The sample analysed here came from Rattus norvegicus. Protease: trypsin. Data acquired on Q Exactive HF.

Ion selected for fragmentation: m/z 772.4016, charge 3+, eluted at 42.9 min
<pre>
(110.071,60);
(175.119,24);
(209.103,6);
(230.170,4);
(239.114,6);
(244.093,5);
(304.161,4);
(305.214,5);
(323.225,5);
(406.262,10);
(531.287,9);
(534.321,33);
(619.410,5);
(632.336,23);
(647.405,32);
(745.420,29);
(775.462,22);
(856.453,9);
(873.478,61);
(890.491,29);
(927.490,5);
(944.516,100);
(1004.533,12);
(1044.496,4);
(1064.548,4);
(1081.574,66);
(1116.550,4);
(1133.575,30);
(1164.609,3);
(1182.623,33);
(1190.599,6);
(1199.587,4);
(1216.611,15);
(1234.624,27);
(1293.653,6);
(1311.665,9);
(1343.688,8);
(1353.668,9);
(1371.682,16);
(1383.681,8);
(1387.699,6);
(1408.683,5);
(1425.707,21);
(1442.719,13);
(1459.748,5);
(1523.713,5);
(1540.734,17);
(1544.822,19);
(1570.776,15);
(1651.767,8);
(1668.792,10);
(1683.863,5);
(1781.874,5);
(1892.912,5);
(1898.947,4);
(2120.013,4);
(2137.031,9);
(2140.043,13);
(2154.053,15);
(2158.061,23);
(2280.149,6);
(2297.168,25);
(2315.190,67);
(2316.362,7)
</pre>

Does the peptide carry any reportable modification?
Yes. To report: a TMTpro tag on the N-terminus.

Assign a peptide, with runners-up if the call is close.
{"[TMTpro]-TQLQDNETHAQLTNLER": "99%"}

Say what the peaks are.
110.07 is immonium H, 175.12 is y1, 209.10 is internal HA, 239.11 is internal TH, 244.09 is internal QD, 304.16 is y2, 305.21 is cleaved tag, 406.26 is b1, 531.29 is y4, 534.32 is b2, 619.41 is a3, 632.34 is y5, 647.41 is b3, 745.42 is y6, 775.46 is b4, 856.45 is y7-NH3, 873.48 is y7, 890.49 is b5, 927.49 is y8-NH3, 944.52 is y8, 1004.53 is b6, 1064.55 is y9-NH3, 1081.57 is y9, 1116.55 is b7-NH3, 1133.58 is b7, 1164.61 is y10-H2O, 1182.62 is y10, 1216.61 is b8-H2O, 1234.62 is b8, 1293.65 is y11-H2O, 1311.67 is y11, 1343.69 is a9, 1353.67 is b9-H2O, 1371.68 is b9, 1408.68 is y12-NH3, 1425.71 is y12, 1442.72 is b10, 1523.71 is y13-NH3, 1540.73 is y13, 1570.78 is b11, 1651.77 is y14-NH3, 1668.79 is y14, 1683.86 is b12, 1781.87 is y15, 1892.91 is y16-NH3, 1898.95 is b14, 2315.19 is precursor